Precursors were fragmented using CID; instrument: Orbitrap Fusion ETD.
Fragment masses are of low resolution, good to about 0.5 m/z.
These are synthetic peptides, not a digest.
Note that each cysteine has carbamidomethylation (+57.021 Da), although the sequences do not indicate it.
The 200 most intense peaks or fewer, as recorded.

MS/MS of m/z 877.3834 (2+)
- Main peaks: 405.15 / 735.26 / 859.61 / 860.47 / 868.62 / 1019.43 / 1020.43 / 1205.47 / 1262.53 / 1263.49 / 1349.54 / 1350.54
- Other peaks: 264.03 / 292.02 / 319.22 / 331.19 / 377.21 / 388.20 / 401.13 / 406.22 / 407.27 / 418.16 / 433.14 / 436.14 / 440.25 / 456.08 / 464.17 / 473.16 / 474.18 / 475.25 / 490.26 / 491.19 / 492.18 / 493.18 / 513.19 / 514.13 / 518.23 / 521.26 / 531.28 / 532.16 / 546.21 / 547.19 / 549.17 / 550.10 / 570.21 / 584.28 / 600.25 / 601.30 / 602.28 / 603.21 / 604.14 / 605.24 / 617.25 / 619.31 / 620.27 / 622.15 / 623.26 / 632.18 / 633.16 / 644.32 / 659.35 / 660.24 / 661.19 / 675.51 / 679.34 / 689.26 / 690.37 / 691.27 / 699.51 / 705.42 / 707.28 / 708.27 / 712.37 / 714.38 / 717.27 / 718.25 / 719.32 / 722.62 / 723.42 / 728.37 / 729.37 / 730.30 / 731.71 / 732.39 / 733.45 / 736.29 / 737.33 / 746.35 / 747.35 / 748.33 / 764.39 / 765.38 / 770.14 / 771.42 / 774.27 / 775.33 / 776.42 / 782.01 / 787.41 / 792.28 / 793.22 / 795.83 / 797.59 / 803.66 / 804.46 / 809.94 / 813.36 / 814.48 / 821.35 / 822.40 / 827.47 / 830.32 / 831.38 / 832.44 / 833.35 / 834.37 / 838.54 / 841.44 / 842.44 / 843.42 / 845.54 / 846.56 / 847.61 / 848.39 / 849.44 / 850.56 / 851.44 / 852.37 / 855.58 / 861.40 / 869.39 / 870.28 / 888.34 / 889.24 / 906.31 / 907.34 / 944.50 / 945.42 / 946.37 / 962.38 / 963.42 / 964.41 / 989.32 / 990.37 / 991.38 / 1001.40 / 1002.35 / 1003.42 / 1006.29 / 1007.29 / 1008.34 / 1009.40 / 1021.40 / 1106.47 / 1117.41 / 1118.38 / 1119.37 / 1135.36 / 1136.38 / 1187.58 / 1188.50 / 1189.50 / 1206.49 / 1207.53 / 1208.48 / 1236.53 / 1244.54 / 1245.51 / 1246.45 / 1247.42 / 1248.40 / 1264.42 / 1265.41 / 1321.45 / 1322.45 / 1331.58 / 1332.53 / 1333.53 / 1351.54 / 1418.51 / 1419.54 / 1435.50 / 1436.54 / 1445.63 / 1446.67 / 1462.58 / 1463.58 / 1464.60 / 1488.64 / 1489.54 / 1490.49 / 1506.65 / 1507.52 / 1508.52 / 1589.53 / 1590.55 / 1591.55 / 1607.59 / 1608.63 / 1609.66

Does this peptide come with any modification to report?
No, none.

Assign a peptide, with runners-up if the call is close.
#1 CMISGWGNTQEGNATK 99%

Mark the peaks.
y10 1019.43
prec-H2O++ 868.62
y13 1349.54
y10 iso1 1020.43
y13 iso1 1350.54
y12 1262.53
b6 735.26
b3 405.15
y12 iso1 1263.49
y11 1205.47
y6 619.31
y11 iso1 1206.49
y8 848.39
y5 490.26
y14++ 731.71
y9 962.38
y7 747.35
y14 1462.58
b6 iso1 736.29
b2 292.02
y8 iso1 849.44
y10-NH3 1002.35
a6 707.28
y14 iso1 1463.58
y9 iso1 963.42
b6-H2O 717.27
y13-NH3 1332.53
b10 1135.36
b4 492.18
b9 1007.29
y6 iso1 620.27
b14 1506.65
y10-NH3 iso1 1003.42
b7 792.28
b11-H2O 1246.45
b5 549.17
y5 iso1 491.19
b8 906.31
b3 iso1 406.22
b13 1435.50
b10-NH3 1118.38
y7 iso1 748.33
b4-H2O 474.18
b14 iso1 1507.52
b13 iso1 1436.54
y7-NH3 730.30
b9 iso1 1008.34
a3 377.21
b15 iso1 1608.63
y13-NH3 iso1 1333.53
b10-H2O 1117.41
y3 319.22
b9-NH3 990.37
y10-H2O 1001.40
b10 iso1 1136.38
y12-NH3 1245.51
y4 433.14
y13-H2O 1331.58
b15-NH3 1590.55
b7-H2O 774.27
b15 1607.59
a2 264.03
b9-H2O 989.32
b7 iso1 793.22
y11-NH3 1188.50
b4 iso1 493.18
b14-NH3 1489.54
b14-NH3 iso1 1490.49
b8-NH3 889.24
b9-NH3 iso1 991.38
y8-H2O 830.32
b8 iso1 907.34
b10-NH3 iso1 1119.37
y9-NH3 945.42
b5 iso1 550.10
b12 1321.45
b13-NH3 1418.51
y12-H2O 1244.54
y11-NH3 iso1 1189.50
b15-NH3 iso1 1591.55
b12 iso1 1322.45
b13-NH3 iso1 1419.54
y9-NH3 iso1 946.37

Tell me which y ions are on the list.
y3, y4, y5, y6, y7, y8, y9, y10, y11, y12, y13 and y14.

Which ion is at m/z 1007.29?
That peak, m/z 1007.29, is b9: the first 9 residues (CMISGWGNT), charge 1+.

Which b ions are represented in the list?
b2, b3, b4, b5, b6, b7, b8, b9, b10, b12, b13, b14 and b15.